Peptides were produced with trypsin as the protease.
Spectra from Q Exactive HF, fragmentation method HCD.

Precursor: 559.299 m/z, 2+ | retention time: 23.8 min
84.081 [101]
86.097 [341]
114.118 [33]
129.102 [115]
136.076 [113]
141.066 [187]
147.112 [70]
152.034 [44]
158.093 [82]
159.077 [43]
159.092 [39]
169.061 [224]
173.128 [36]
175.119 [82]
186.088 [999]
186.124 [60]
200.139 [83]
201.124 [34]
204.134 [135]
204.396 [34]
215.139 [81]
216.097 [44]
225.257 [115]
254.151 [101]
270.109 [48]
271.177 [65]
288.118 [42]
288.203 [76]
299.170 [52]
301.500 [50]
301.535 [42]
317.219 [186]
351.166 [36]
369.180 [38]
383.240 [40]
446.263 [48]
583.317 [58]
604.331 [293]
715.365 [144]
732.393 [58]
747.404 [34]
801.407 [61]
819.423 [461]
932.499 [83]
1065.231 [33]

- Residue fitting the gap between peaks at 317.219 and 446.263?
  Between the peaks lies a gap of 129.044, matching glutamate (E), for which the residue mass is 129.043.

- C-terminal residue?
  K = lysine.

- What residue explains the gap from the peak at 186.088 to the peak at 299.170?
  They sit 113.082 apart, and that matches leucine or isoleucine (L/I) (residue mass 113.084).

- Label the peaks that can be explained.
    186.09 b2
  819.42 y8
  86.10 imm L/I
  604.33 y6
  169.06 b2-NH3
  141.07 internal GT-H2O
  317.22 y3
  715.37 y7-NH3
  204.13 y2
  129.10 y1-H2O
  84.08 imm K-NH3
  932.50 y9
  158.09 a2
  147.11 y1
  271.18 a3
  801.41 y8-H2O
  186.12 y2-H2O
  732.39 y7
  299.17 b3
  446.26 y4
  270.11 internal GTE-H2O
  216.10 internal SQ
  159.08 internal GT
  288.12 internal GTE
  369.18 b4-NH3
  173.13 internal IS-CO
  201.12 internal IS

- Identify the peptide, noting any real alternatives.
  ANISQGTELGK
Assignment confidence: near certain, 99%